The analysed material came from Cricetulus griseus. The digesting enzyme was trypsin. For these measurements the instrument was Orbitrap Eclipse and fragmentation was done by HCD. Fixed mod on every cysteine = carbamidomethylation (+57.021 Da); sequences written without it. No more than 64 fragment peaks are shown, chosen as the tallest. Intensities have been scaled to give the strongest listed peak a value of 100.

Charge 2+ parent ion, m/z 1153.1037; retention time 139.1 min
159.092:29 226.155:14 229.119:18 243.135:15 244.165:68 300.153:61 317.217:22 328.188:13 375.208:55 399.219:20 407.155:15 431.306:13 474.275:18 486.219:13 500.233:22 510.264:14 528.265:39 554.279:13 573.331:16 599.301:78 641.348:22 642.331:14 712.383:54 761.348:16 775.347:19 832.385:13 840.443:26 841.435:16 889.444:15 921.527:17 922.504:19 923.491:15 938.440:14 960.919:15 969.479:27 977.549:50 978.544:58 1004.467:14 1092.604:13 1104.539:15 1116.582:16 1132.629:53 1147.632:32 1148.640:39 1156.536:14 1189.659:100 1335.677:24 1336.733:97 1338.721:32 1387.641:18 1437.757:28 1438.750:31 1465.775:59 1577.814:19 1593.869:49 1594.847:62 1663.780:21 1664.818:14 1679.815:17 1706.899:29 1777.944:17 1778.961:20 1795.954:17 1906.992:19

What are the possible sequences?
ADLVEALQEFGPISYVVVMPK
Posterior probability: 0.99
Other candidates: none close

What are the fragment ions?
226.155 y2-H2O
229.119 int DL
244.165 y2
300.153 b3
328.188 int DLV
375.208 y3
399.219 b4
474.275 y4
528.265 b5
599.301 b6
712.383 b7
840.443 b8
922.504 y8
969.479 b9
1132.629 y10
1156.536 b11-NH3
1189.659 y11
1336.733 y12
1465.775 y13
1706.899 y15
1777.944 y16
1778.961 y16 isotope
1906.992 y17

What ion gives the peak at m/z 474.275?
Identity of m/z 474.275: y4 - the last 4 residues (VMPK), charge 1+.

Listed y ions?
y2, y3, y4, y8, y10, y11, y12, y13, y15, y16 and y17.

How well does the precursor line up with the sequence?
From the calculated m/z, 1153.1111, an error of -6.4 ppm follows.

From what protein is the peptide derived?
Ras and Rab interactor-like protein (I79_010758, G3HJB6), residues 371 to 391; the same sequence is also encoded elsewhere (other genes: 2).